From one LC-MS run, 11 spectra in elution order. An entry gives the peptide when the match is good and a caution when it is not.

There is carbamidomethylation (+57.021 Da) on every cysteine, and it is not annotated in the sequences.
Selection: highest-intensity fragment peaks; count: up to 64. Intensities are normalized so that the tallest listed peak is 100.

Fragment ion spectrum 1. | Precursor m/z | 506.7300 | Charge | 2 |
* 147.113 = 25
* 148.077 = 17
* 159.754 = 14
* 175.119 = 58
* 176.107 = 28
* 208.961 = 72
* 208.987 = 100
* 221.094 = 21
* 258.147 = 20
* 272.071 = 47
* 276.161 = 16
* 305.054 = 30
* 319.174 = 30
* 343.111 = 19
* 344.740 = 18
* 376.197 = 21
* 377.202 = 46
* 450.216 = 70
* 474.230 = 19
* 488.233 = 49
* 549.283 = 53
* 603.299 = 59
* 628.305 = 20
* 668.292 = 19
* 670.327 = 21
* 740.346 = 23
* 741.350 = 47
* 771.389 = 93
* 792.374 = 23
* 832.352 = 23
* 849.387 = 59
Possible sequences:
  YGNEVMGSR [0.99]
Elemental formula: C41H65N13O15S | Cleavages seen: 6 of 8 | Species: Homo sapiens
Ions assigned: y1 (175.119) | y3 (319.174) | y4 (450.216) | y5 (549.283) | y7 (792.374) | y8 (849.387) | b2 (221.094)

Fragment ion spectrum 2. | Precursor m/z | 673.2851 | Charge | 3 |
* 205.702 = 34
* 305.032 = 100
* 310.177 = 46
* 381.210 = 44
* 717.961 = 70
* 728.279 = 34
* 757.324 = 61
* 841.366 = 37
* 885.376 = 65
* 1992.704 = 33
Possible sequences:
  GATCHNSIYEQSCEAYK [0.90]
Elemental formula: C83H124N24O31S2 | Cleavages seen: 6 of 16 | Species: Homo sapiens
Ions assigned: y2 (310.177) | y3 (381.210) | y6 (757.324) | y7 (885.376) | b7 (728.279) | b8 (841.366)

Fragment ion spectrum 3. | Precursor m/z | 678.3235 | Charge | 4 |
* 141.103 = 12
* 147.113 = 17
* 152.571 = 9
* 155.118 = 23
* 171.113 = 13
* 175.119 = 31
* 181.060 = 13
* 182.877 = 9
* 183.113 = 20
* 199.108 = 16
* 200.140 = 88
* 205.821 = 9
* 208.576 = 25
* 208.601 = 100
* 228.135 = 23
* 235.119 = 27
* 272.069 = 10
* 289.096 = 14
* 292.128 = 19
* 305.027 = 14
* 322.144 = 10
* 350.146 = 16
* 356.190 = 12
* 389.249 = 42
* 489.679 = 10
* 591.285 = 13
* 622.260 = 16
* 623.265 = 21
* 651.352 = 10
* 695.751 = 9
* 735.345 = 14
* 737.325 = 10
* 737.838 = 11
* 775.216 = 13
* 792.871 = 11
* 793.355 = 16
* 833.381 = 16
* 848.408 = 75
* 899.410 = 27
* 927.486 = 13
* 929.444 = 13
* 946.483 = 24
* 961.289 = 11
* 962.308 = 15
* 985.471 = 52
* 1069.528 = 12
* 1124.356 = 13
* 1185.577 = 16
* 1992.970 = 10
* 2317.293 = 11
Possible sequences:
  NLQPHDAGLYQCQSLHGSEADTLR [0.90]
Elemental formula: C113H176N36O40S | Cleavages seen: 9 of 23 | Species: Homo sapiens
Ions assigned: y1 (175.119) | y3 (389.249) | y8 (848.408) | y9 (985.471) | y11 (1185.577) | b2 (228.135) | b3 (356.190) | b8 (833.381) | b9 (946.483) | y14-NH3²⁺ (792.871) | b9-NH3 (929.444) | a2 (200.140) | int(PHD) (350.146) | int(PHDAGL) (591.285)

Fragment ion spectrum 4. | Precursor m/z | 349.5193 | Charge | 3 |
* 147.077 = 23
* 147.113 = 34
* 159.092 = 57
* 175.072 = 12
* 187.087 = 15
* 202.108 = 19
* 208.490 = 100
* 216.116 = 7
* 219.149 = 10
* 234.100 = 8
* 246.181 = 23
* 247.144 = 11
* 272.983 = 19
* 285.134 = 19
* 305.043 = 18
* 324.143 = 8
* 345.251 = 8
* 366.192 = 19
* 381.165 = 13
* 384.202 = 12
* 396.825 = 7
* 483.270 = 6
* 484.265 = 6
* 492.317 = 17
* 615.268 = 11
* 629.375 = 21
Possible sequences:
  SSGWHFVVK [0.99]
Elemental formula: C50H71N13O12 | Cleavages seen: 6 of 8 | Species: Homo sapiens
Ions assigned: y1 (147.113) | y2 (246.181) | y3 (345.251) | y4 (492.317) | y5 (629.375) | b2 (175.072) | a2 (147.077) | int(GWH) (381.165) | int(HFV) (384.202) | int(HFVV) (483.270) | W immonium (159.092)

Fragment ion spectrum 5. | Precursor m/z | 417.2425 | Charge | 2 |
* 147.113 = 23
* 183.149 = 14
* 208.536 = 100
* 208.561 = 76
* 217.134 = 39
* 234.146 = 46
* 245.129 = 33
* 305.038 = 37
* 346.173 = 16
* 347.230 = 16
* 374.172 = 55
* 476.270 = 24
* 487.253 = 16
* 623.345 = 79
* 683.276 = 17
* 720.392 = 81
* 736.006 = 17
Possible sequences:
  IPFEISK [0.99]
Elemental formula: C40H64N8O11 | Cleavages seen: 6 of 6 | Species: Homo sapiens
Ions assigned: y1 (147.113) | y2 (234.146) | y3 (347.230) | y4 (476.270) | y5 (623.345) | y6 (720.392) | b4 (487.253) | a2 (183.149) | int(PF-CO) (217.134) | int(PF) (245.129) | int(PFE) (374.172)

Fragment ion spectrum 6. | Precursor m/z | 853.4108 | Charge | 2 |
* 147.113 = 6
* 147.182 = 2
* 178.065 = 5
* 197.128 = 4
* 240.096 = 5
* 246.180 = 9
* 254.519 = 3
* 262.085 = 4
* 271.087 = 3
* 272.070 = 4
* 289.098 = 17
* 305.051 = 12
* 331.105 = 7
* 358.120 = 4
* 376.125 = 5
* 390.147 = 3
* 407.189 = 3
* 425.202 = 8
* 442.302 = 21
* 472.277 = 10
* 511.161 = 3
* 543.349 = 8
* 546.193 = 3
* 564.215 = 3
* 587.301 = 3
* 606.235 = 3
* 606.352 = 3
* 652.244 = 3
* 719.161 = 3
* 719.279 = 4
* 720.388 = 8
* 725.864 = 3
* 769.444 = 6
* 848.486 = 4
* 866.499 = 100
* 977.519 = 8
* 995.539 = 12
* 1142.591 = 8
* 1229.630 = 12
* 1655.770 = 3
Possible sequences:
  STCQSFEPPETPVVK [0.99]
Elemental formula: C74H116N18O26S | Cleavages seen: 8 of 14 | Species: Homo sapiens
Ions assigned: y1 (147.113) | y2 (246.180) | y4 (442.302) | y5 (543.349) | y7 (769.444) | y8 (866.499) | y9 (995.539) | y11 (1229.630) | y8-H2O (848.486) | b3-H2O (331.105) | b5-H2O (546.193) | int(PV) (197.128) | int(TC) (262.085) | int(CQ) (289.098) | int(CQS-H2O) (358.120) | int(CQS) (376.125) | int(PPET) (425.202)

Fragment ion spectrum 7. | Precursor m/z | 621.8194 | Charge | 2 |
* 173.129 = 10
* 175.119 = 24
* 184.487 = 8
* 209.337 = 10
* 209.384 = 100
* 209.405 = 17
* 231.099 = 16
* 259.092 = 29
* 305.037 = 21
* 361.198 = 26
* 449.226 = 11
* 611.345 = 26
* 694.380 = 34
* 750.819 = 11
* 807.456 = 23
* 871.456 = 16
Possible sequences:
  EEILM[Oxidation]HLWR [0.85]
  EELLM[Oxidation]HLWR [0.15]
Mass alone cannot separate the I and L versions.
Elemental formula: C56H87N15O15S | Cleavages seen: 5 of 8
Ions assigned (best match): y1 (175.119) | y2 (361.198) | y4 (611.345) | y6 (871.456) | b2 (259.092) | y5-CH4SO (694.380) | a2 (231.099)

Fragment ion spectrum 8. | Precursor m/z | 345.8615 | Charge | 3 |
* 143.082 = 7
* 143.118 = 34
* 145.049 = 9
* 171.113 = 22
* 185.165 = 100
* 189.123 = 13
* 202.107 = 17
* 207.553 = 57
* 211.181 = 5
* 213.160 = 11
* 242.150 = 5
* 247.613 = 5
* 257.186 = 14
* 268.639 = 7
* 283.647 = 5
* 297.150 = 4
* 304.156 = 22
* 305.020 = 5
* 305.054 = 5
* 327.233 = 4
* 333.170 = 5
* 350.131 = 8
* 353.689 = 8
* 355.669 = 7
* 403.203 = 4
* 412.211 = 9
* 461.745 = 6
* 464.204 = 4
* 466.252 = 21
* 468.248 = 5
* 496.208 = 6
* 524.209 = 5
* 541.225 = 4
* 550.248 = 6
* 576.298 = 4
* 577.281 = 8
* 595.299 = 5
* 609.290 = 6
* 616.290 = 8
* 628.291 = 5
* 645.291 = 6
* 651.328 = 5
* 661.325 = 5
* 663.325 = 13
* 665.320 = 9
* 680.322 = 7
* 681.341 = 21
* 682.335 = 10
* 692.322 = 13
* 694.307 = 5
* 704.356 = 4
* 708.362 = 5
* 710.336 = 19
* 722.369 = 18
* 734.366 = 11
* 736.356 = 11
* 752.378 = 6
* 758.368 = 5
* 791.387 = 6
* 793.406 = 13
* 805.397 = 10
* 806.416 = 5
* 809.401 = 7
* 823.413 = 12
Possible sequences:
  VILVCFER [0.70]
Ions assigned: y5 (710.336) | y5²⁺ (355.669) | y6 (823.413) | y6²⁺ (412.211) | b2 (213.160) | y5-H2O (692.322) | y6-H2O (805.397) | y6-H2O²⁺ (403.203) | a2 (185.165)

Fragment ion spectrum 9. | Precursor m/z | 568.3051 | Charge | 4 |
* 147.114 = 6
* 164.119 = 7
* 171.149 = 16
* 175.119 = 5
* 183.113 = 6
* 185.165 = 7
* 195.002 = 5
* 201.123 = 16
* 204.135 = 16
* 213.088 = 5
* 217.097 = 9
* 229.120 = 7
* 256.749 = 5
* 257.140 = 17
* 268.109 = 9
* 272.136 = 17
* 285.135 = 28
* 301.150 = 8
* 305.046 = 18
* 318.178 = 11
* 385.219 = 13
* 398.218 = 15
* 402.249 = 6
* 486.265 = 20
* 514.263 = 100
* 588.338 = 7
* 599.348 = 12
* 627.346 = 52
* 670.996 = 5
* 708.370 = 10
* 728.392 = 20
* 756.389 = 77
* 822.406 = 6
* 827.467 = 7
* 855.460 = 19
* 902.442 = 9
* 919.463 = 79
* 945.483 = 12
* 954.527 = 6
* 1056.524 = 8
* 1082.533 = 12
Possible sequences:
  RDLEIEVVLFHPNYNINGK [0.99]
Elemental formula: C103H160N28O30 | Cleavages seen: 14 of 18 | Species: Homo sapiens
Ions assigned: y1 (147.114) | y2 (204.135) | y3 (318.178) | y6 (708.370) | y7 (822.406) | y8 (919.463) | y9 (1056.524) | b2 (272.136) | b3 (385.219) | b4 (514.263) | b5 (627.346) | b6 (756.389) | b7 (855.460) | b8 (954.527) | y3-NH3 (301.150) | y8-NH3 (902.442) | a4 (486.265) | a5 (599.348) | a6 (728.392) | a7 (827.467) | int(DL-CO) (201.123) | int(DL) (229.120) | int(FH-CO) (257.140) | int(FH) (285.135) | int(LFH) (398.218)

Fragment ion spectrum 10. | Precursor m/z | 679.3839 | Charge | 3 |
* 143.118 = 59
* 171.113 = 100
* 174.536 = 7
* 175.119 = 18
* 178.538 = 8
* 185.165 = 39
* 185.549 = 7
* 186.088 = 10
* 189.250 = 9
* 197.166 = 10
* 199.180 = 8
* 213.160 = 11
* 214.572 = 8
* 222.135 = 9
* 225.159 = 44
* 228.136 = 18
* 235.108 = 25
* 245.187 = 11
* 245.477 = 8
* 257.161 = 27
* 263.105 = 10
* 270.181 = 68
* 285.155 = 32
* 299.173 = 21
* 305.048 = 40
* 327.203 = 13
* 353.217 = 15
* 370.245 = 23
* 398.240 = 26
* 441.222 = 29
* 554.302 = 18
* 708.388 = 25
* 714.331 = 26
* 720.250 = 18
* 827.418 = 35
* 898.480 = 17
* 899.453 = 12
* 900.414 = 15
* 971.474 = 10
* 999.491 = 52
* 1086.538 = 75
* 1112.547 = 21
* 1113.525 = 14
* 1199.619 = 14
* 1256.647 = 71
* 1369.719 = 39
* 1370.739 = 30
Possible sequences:
  VAVIGAGVIGLSTALCIHER [0.99]
Elemental formula: C89H154N26O26S | Cleavages seen: 12 of 19 | Species: Mus musculus
Ions assigned: y1 (175.119) | y3 (441.222) | y4 (554.302) | y5 (714.331) | y6 (827.418) | y8 (999.491) | y9 (1086.538) | y10 (1199.619) | y11 (1256.647) | y12 (1369.719) | b2 (171.113) | b3 (270.181) | a2 (143.118) | int(VI-CO) (185.165) | int(GAG) (186.088) | int(VI) (213.160) | int(AGV) (228.136) | int(GAGV) (285.155) | int(IGAG) (299.173) | int(GVIG) (327.203)

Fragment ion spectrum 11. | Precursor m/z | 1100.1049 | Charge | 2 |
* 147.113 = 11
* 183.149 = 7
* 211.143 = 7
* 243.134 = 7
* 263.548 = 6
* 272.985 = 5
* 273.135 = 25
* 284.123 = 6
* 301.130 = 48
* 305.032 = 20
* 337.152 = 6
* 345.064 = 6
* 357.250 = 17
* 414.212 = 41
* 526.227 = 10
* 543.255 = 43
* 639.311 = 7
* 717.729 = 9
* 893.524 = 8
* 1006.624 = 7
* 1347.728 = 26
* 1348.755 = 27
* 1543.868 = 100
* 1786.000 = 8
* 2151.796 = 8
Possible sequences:
  NWIEIPVPEDIGHALVQIR [0.90]
Elemental formula: C101H159N27O28 | Cleavages seen: 7 of 18
Ions assigned: y8 (893.524) | y9 (1006.624) | y12 (1347.728) | y14 (1543.868) | y16 (1786.000) | b2 (301.130) | b3 (414.212) | b4 (543.255) | b4-NH3 (526.227) | b5-NH3 (639.311) | a2 (273.135) | int(IP-CO) (183.149) | int(IP) (211.143) | int(IE) (243.134)

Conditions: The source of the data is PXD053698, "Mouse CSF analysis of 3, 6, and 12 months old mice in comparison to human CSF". Species in the dataset: Homo sapiens and Mus musculus. The study develops an improved cisterna magna sampling method that yields larger volumes of blood-free cerebrospinal fluid from individual mice. Mouse CSF from wild-type mice at 3, 6 and 12 months, including repeated sampling of the same mice, was profiled by label-free proteomics and compared with human CSF from subjects without neurological disease. Recorded for this sample: clinical group: no history of neurological disease; material: cerebrospinal fluid. Protease used: trypsin. For these measurements the instrument was Q Exactive and fragmentation was done by HCD.